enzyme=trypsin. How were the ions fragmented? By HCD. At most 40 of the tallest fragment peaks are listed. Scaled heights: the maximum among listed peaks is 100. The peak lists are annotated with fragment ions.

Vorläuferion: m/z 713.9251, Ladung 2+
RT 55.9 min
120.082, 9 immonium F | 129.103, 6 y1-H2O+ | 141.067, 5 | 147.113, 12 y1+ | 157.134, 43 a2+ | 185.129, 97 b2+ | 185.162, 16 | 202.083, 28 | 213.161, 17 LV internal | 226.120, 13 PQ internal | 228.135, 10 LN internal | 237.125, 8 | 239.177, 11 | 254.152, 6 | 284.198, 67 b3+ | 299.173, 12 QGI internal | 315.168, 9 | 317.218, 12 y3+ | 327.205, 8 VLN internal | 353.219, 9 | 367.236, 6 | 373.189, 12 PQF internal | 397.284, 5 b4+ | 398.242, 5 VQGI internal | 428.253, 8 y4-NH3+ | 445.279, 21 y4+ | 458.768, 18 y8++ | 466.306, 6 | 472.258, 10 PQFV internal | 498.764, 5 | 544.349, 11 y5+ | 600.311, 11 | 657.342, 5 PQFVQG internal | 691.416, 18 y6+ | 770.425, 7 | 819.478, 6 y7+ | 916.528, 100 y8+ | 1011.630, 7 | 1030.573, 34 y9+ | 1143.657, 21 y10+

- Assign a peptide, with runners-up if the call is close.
  ALVLNPQFVQGIK (prob. 99%)

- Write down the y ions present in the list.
  y1, y3, y4, y5, y6, y7, y8, y9 and y10.